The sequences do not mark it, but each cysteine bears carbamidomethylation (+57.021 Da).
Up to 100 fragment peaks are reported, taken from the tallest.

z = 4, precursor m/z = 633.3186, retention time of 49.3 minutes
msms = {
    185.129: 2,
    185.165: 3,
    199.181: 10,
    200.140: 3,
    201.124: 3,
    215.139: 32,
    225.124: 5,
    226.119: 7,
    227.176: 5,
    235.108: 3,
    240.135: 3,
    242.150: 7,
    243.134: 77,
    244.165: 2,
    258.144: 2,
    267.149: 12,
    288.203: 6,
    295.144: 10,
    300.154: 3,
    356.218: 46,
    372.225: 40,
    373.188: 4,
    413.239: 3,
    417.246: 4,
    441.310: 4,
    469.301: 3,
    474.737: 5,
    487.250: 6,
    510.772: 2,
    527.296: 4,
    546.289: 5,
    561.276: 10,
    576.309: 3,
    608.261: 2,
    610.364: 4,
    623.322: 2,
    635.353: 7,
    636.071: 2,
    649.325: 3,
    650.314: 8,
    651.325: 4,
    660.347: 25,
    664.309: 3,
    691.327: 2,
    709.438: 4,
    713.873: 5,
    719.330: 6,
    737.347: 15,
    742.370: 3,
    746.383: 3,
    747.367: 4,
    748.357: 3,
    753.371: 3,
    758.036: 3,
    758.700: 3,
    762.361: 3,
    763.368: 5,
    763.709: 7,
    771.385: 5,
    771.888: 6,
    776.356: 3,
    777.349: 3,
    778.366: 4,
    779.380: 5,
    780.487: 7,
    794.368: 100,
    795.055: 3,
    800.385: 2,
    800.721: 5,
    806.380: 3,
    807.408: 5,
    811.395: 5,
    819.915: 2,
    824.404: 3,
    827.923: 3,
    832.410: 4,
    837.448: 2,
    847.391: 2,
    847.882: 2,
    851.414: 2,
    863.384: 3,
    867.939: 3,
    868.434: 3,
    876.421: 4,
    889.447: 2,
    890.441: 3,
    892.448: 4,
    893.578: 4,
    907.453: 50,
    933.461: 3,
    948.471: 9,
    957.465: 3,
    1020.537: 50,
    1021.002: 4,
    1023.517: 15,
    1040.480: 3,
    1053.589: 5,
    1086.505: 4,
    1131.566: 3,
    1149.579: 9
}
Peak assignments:
y2	288.203
y3	417.246
y4	546.289
y8	1023.517
y9^2	576.309
y11^2	713.873
y12^2	771.385
y13^2	827.923
y14^2	892.448
y16^2	1021.002
y18^3	763.709
y19^3	806.380
b2	242.150
b6	747.367
b7	876.421
b13^2	811.395
b14^2	867.939
b18^3	748.357
y6-H2O	778.366
y15-NH3^2	948.471
b2-NH3	225.124
b9-H2O	1086.505
y12^2 13C	771.888
b14^2 13C	868.434
Possible identities: {"LQTM(+15.99)KEELDFQKNIYSEELR": "90%"}
Modified residues: oxidation on M4; Calculated monoisotopic mass: 2529.2421 Da; Mass error: +1.3 ppm; Matched intensity: 15%; Backbone bonds with an ion: 14 of 19; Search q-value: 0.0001; Taxon: Homo sapiens; Measured neutral mass: 2529.245 Da; Stretches of unproven order: T3-M4, K5-E6, F10-Q11, Y15-S16, L19-R20
Probable second peptide in the scan: IELLGSYDPQK, charge 2, m/z 631.84; its peaks: b2 243.134, b3 356.218, y3 372.225, b4 469.301, y4 487.250, y5 650.314, y6 737.347, y7 794.368, y8 907.453, y9 1020.537, y10 1149.579

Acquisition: The material is from Homo sapiens. The sample: health: colorectal cancer. The proteins were cleaved with trypsin. Instrument and fragmentation method: Q Exactive, HCD.